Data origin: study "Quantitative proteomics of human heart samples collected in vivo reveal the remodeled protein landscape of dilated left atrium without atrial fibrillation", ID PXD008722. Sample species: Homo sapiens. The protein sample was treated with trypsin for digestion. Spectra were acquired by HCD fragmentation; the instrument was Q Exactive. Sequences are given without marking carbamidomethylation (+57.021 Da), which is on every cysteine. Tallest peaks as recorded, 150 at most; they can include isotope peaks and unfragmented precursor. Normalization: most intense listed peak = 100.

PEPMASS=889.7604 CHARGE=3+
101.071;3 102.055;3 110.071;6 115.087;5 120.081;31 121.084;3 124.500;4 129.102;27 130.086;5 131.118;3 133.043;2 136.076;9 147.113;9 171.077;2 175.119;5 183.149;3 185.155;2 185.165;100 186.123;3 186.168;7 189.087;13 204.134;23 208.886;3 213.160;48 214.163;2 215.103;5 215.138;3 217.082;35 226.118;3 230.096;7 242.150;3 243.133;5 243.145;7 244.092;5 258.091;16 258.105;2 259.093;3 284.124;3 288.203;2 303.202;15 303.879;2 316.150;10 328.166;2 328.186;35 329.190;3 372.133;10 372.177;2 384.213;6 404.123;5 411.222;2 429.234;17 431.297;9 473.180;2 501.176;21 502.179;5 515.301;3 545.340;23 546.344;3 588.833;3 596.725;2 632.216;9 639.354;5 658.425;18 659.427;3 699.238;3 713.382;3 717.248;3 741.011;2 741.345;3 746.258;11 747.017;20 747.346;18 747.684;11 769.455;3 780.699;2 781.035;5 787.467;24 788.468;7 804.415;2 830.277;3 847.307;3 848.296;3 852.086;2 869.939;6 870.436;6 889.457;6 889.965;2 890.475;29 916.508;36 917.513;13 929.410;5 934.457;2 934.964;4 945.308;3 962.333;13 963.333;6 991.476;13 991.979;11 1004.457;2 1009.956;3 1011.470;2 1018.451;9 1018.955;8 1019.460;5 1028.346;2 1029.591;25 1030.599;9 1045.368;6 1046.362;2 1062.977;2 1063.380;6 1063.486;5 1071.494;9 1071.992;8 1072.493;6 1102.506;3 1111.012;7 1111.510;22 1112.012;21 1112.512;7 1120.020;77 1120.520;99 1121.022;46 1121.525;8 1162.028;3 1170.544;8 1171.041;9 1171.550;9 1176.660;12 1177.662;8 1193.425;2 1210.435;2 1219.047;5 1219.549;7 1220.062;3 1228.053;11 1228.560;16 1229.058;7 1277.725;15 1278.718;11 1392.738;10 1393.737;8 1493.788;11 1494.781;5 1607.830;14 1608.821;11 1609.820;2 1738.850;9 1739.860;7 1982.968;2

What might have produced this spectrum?
IVDTPCNEMNTDTFLEEINKVGK
Certainty: secure, 99%
Other contenders: none in contention

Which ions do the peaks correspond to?
102.06 is Imm-E, 120.08 is Imm-F, 121.08 is Imm-F iso1, 129.10 is y1-H2O, 130.09 is y1-NH3, 133.04 is Imm-C(cam), 147.11 is y1, 185.17 is a2, 186.12 is y2-H2O, 186.17 is a2 iso1, 189.09 is int DT-CO, 204.13 is y2, 213.16 is b2, 214.16 is b2 iso1, 215.10 is int VD, 215.14 is int LE-CO, 217.08 is int DT, 230.10 is int PC-CO, 243.13 is int LE, 243.15 is int NK, 244.09 is int NE, 258.09 is int PC, 259.09 is int EE, 303.20 is y3, 316.15 is int VDT, 328.19 is b3, 329.19 is b3 iso1, 372.13 is int PCN, 372.18 is int LEE, 404.12 is int CNE, 411.22 is b4-H2O, 429.23 is b4, 431.30 is y4, 473.18 is int TPCN, 501.18 is int PCNE, 502.18 is int PCNE iso1, 515.30 is y9²⁺, 545.34 is y5, 546.34 is y5 iso1, 588.83 is y10²⁺, 632.22 is int PCNEM, 639.35 is y11²⁺, 658.43 is y6, 659.43 is y6 iso1, 746.26 is int PCNEMN, 769.46 is y7-H2O, 780.70 is y20³⁺, 781.04 is y20³⁺ iso1, 787.47 is y7, 788.47 is y7 iso1, 804.42 is y14²⁺, 869.94 is y15²⁺, 870.44 is y15²⁺ iso1, 916.51 is y8, 917.51 is y8 iso1, 929.41 is b8, 934.46 is y16²⁺, 934.96 is y16²⁺ iso1, 991.48 is y17²⁺, 991.98 is y17²⁺ iso1, 1029.59 is y9, 1030.60 is y9 iso1, 1062.98 is y18-NH3²⁺, 1063.49 is y18-NH3²⁺ iso1, 1071.49 is y18²⁺, 1071.99 is y18²⁺ iso1, 1072.49 is y18²⁺ iso2, 1111.01 is y19-H2O²⁺, 1111.51 is y19-NH3²⁺, 1112.01 is y19-NH3²⁺ iso1, 1112.51 is y19-NH3²⁺ iso2, 1120.02 is y19²⁺, 1120.52 is y19²⁺ iso1, 1121.02 is y19²⁺ iso2, 1121.53 is y19²⁺ iso3, 1162.03 is y20-NH3²⁺, 1170.54 is y20²⁺, 1171.04 is y20²⁺ iso1, 1171.55 is y20²⁺ iso2, 1176.66 is y10, 1177.66 is y10 iso1, 1219.05 is y21-H2O²⁺, 1219.55 is y21-H2O²⁺ iso1, 1228.05 is y21²⁺, 1228.56 is y21²⁺ iso1, 1229.06 is y21²⁺ iso2, 1392.74 is y12, 1393.74 is y12 iso1, 1493.79 is y13, 1494.78 is y13 iso1, 1607.83 is y14, 1608.82 is y14 iso1, 1609.82 is y14 iso2